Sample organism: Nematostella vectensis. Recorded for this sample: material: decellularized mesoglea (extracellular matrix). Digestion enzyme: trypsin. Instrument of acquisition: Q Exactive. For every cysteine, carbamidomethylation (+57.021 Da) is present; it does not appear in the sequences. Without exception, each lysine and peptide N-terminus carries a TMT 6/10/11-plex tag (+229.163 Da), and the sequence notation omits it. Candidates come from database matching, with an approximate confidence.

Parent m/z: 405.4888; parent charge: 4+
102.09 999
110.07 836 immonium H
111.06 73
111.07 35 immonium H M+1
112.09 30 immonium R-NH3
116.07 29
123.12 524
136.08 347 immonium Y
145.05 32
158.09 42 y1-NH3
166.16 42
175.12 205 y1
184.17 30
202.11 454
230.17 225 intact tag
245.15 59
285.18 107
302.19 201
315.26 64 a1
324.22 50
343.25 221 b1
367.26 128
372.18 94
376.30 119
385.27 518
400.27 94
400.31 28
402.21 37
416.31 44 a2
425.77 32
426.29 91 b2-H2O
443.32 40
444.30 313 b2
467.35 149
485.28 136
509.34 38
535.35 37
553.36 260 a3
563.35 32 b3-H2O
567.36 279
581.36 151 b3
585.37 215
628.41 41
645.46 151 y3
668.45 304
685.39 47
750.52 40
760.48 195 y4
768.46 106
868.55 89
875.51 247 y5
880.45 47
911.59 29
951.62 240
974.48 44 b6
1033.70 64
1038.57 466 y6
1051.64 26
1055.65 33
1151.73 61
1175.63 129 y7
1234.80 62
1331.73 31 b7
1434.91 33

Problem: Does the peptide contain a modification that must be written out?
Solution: No modification to report.

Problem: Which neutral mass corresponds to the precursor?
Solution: 1617.926 Da, from (m/z − 1.00728) × 4.

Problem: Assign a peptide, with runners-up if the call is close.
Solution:
  LTHYDDKLR, probability 99%

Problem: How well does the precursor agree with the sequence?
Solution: Calc. m/z 405.4884, error +1.0 ppm.

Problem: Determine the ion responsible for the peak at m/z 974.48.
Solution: m/z 974.48: b6, the first 6 residues (LTHYDD), charge 1+.

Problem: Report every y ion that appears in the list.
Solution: y1, y3, y4, y5, y6 and y7.

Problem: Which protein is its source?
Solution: Exocyst complex component Sec3 PIP2-binding N-terminal domain-containing protein (NEMVEDRAFT_v1g228848, A7RVQ5), residues 217 to 225.